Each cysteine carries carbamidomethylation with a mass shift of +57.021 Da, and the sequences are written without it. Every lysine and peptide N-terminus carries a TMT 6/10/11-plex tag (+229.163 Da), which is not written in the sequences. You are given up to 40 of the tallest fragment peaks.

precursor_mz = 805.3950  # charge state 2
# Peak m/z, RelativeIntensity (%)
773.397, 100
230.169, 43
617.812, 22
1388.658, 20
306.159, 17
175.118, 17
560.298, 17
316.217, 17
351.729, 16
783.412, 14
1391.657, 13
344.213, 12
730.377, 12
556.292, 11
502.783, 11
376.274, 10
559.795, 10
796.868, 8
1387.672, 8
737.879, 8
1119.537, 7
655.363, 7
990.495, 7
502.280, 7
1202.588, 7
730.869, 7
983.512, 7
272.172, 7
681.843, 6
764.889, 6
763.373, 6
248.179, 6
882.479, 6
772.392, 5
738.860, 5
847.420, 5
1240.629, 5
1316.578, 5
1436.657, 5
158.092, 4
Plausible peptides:
* NM[Oxidation]EVQVTQEMR (confidence 99%)
Modified residues: oxidation on M2 | Calculated mass: 1608.7803 Da | Mass error: -3.0 ppm | Intensity explained: 55%
Explained peaks: 158.092 = y1-NH3, 175.118 = y1, 230.169 = tag ion, 306.159 = y2, 316.217 = a1, 344.213 = b1, 556.292 = b3-CH4SO, 655.363 = b4-CH4SO, 763.373 = y6, 773.397 = parent-CH4SO^2+, 783.412 = b5-CH4SO, 847.420 = b5, 882.479 = b6-CH4SO, 990.495 = y8, 1119.537 = y9, 1240.629 = b9-CH4SO

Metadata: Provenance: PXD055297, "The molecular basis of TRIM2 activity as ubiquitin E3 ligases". Species in the dataset: Homo sapiens and Mus musculus. Sample details: method: TMT isobaric labelling, high pH reversed-phase fractionation, nanoLC-MS/MS DDA; fraction: fraction 7. Digestion was done with trypsin. Tandem mass spectra were obtained by HCD.